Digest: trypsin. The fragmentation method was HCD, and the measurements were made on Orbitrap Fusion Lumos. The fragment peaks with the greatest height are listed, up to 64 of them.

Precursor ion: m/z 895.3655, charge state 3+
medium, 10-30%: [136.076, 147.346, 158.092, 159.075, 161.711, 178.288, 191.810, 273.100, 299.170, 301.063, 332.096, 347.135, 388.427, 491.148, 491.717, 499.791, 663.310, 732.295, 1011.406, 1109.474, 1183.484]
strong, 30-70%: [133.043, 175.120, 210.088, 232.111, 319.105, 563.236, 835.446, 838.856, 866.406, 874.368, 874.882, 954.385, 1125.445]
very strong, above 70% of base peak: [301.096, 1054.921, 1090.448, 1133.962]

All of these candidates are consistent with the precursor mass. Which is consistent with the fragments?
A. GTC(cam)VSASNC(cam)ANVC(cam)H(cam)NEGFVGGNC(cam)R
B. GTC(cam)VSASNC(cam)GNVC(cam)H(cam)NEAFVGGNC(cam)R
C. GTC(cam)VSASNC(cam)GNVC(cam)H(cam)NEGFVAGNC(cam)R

Answer: A

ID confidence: probable
Peaks accounted for: {"1133.96": "y20++", "301.10": "b3-H2O", "1054.92": "y18++", "1090.45": "y19++", "563.24": "y5", "133.04": "imm(C(cam))", "1125.45": "y20-NH3++", "838.86": "y14++", "319.11": "b3", "954.39": "y16++", "866.41": "y8", "175.12": "y1", "874.37": "y15++", "732.30": "y12++", "1109.47": "y10", "159.08": "b2", "1183.48": "y21++", "1011.41": "y17++", "347.14": "internal C(cam)VS", "158.09": "y1-NH3"}